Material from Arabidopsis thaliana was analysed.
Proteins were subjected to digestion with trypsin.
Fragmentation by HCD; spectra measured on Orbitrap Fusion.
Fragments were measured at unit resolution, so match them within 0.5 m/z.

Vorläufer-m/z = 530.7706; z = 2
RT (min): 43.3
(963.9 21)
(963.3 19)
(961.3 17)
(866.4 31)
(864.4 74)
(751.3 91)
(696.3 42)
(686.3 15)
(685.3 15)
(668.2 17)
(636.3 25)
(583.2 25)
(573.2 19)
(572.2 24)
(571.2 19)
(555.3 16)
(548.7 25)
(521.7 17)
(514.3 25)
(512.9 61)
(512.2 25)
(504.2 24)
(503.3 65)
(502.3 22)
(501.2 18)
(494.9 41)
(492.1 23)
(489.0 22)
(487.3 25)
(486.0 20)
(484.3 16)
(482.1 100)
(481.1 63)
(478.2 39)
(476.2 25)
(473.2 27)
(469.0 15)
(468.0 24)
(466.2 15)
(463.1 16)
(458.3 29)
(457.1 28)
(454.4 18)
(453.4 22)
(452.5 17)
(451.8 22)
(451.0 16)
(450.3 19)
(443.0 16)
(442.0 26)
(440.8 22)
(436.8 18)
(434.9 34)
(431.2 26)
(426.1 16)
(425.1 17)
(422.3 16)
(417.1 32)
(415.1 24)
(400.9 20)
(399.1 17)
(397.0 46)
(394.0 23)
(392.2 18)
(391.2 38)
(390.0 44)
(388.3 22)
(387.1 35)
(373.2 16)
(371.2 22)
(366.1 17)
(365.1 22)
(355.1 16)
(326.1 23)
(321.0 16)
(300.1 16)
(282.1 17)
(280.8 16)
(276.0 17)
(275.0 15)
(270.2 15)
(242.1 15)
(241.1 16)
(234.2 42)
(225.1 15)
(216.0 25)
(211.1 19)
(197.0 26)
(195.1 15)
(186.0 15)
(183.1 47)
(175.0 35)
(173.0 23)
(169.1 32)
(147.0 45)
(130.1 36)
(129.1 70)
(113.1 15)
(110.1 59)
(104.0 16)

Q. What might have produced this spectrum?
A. PPSDSVLMSK 99%

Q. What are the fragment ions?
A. {"104.0": "Imm-M", "129.1": "y1-H2O+", "147.0": "y1+", "195.1": "b2+", "234.2": "y2+", "282.1": "b3+", "365.1": "y3+", "390.0": "y7++", "397.0": "b4+", "466.2": "b5-H2O+", "478.2": "y4+", "482.1": "y9++", "521.7": "prec-H2O++", "583.2": "b6+", "696.3": "b7+", "866.4": "y8+", "963.3": "y9+"}

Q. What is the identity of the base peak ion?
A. m/z 482.1 is due to y9++, that is, the last 9 residues (PSDSVLMSK), charge 2+.

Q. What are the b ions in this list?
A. b2, b3, b4, b6 and b7.

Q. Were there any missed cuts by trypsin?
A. No site was missed.